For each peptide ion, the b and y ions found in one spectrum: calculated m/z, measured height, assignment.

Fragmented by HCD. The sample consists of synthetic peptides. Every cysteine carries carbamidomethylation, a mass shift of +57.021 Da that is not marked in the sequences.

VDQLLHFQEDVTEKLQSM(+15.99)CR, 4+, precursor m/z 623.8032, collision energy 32
175.119 7 y1
215.103 56 b2
335.150 4 y2
343.161 36 b3
456.245 4 b4
469.731 26 y7²⁺
482.185 7 y3
534.252 14 y8²⁺
569.217 39 y4
584.776 43 y9²⁺
613.296 3 b10²⁺
634.310 33 y10²⁺
641.961 51 y15³⁺
679.656 32 y16³⁺
691.824 20 y11²⁺
697.276 64 y5
717.350 30 y17³⁺
756.345 34 y12²⁺
760.037 26 y18³⁺
798.379 100 y19³⁺
810.360 58 y6
820.374 19 y13²⁺
893.909 61 y14²⁺
938.455 16 y7
962.438 42 y15²⁺
1018.980 15 y16²⁺
1067.497 10 y8
1168.545 7 y9
1225.585 10 b10

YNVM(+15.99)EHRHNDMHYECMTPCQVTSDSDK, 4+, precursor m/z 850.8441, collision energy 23
147.113 2 y1
262.140 2 y2
278.114 5 b2
349.172 3 y3
377.182 3 b3
520.222 3 y9²⁺
551.231 9 y5
568.748 100 y10²⁺
619.272 12 y11²⁺
624.923 3 b14³⁺
652.278 32 y6
678.266 25 b15³⁺
721.947 14 b16³⁺
751.347 18 y7
755.629 48 b17³⁺
773.299 3 y19³⁺
790.828 3 b12²⁺
872.359 3 b13²⁺
879.405 13 y8
884.010 9 b20³⁺
917.033 6 b21³⁺
936.881 6 b14²⁺
1016.896 9 b15²⁺
1039.436 8 y9
1041.754 3 y25³⁺
1082.416 14 b16²⁺
1132.940 34 b17²⁺
1136.489 65 y10
1237.536 6 y11
1368.577 2 y12

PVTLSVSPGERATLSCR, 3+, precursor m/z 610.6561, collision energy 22
197.128 29 b2
298.176 11 b3
411.260 7 b4
498.292 5 b5
525.261 4 y9²⁺
573.788 10 y10²⁺
617.304 18 y11²⁺
666.838 20 y12²⁺
707.350 3 y6
710.354 47 y13²⁺
766.896 22 y14²⁺
817.420 100 y15²⁺
866.954 10 y16²⁺

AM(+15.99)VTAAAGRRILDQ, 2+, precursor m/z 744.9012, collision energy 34
147.076 23 y1
219.080 40 b2
262.103 25 y2
318.148 13 b3
375.187 4 y3
419.196 7 b4
464.770 3 y8²⁺
500.288 6 y9²⁺
501.269 4 b10²⁺
535.807 28 y10²⁺
586.331 11 y11²⁺
614.353 3 b12²⁺
635.865 43 y12²⁺
644.373 14 y5
671.867 100 b13²⁺
928.532 4 y8
999.569 5 y9
1171.654 5 y11
1270.723 3 y12

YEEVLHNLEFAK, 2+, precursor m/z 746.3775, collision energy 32
147.113 79 y1
218.150 60 y2
293.113 100 b2
365.218 34 y3
422.156 97 b3
429.727 11 y7²⁺
486.269 14 y8²⁺
521.224 28 b4
600.325 16 y10²⁺
664.846 13 y11²⁺
721.388 39 y6
771.367 20 b6
858.447 94 y7
885.410 16 b7
971.531 68 y8
998.494 19 b8
1070.599 16 y9
1127.537 48 b9
1199.642 30 y10
1274.605 19 b10
1328.684 11 y11

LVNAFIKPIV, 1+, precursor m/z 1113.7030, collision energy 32
213.160 15 b2
327.203 56 b3
328.223 29 y3
398.240 100 b4
456.318 44 y4
545.308 60 b5
569.402 3 y5
658.392 14 b6
883.540 9 b8

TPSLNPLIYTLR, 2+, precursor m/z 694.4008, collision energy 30
175.119 16 y1
199.108 21 b2
286.140 15 b3
288.203 4 y2
389.251 4 y3
399.224 11 b4
438.271 9 y7²⁺
513.267 21 b5
552.314 17 y4
610.320 2 b6
643.877 22 y11²⁺
665.398 9 y5
778.482 8 y6
875.535 100 y7
989.578 42 y8
1102.662 13 y9
1189.694 17 y10